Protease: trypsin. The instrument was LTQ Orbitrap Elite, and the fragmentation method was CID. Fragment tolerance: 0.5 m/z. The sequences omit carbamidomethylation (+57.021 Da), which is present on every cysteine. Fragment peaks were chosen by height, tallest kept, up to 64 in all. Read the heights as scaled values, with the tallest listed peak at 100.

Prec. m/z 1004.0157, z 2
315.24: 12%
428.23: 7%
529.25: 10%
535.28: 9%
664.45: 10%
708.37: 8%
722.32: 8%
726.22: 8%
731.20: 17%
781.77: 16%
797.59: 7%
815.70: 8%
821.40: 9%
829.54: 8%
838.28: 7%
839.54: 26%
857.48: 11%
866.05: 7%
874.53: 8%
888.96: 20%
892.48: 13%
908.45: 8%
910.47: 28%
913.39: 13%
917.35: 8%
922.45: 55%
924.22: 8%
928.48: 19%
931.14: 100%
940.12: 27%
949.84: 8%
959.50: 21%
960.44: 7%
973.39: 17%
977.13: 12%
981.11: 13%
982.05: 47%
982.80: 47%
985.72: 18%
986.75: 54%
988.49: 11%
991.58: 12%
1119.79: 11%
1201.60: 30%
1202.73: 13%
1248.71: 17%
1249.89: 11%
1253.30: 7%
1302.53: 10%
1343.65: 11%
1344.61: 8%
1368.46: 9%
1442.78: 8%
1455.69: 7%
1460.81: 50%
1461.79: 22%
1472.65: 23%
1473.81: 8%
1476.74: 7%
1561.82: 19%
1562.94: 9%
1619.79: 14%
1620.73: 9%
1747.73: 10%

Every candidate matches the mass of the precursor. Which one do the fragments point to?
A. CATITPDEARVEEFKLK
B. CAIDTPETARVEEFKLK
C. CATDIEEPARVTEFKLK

Choose A, CATITPDEARVEEFKLK. Counting the matched b and y ions gives 19 for A, 13 for B and 11 for C.

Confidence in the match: 0.99
Fragment annotation: 315.24: b3-18, 428.23: b4-18, 529.25: b5-18, 535.28: y4, 664.45: y5, 731.20: y12^2+, 781.77: y13^2+, 838.28: y14^2+, 874.53: y7-18, 888.96: y15^2+, 892.48: y7, 924.22: y16^2+, 931.14: b16^2+, 959.50: b9, 960.44: b9 iso1, 1119.79: y9, 1248.71: y10, 1249.89: y10 iso1, 1343.65: b12, 1344.61: b12 iso1, 1442.78: y12-18, 1455.69: b13-17, 1460.81: y12, 1461.79: y12 iso1, 1472.65: b13, 1473.81: b13 iso1, 1561.82: y13, 1562.94: y13 iso1, 1619.79: b14, 1620.73: b14 iso1, 1747.73: b15